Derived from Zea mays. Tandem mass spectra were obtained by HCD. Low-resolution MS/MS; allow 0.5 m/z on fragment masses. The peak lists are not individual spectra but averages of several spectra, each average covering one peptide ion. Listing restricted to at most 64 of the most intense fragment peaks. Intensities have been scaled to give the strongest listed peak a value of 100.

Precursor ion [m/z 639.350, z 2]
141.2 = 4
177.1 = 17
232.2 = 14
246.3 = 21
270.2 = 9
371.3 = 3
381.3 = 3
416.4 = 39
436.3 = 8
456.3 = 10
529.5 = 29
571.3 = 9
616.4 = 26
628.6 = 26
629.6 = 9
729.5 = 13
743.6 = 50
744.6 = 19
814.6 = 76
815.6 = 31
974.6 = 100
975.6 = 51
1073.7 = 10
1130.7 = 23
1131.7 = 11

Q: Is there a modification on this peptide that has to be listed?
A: Yes. To report: carbamidomethylation on C4.

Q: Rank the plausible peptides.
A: FGVC(+57.02)ADVLGLVK [confident]

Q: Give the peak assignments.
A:
a2 177.1
y2 246.3
y4 416.4
a4 436.3
y5 529.5
y6 628.6
y6 isotope 629.6
y7 743.6
y7 isotope 744.6
y8 814.6
y8 isotope 815.6
y9 974.6
y9 isotope 975.6
y10 1073.7
y11 1130.7
b11 1131.7

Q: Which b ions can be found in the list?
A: b11.

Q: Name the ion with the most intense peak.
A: The ion at m/z 974.6 is y9, corresponding to the last 9 residues (CADVLGLVK), charge 1+.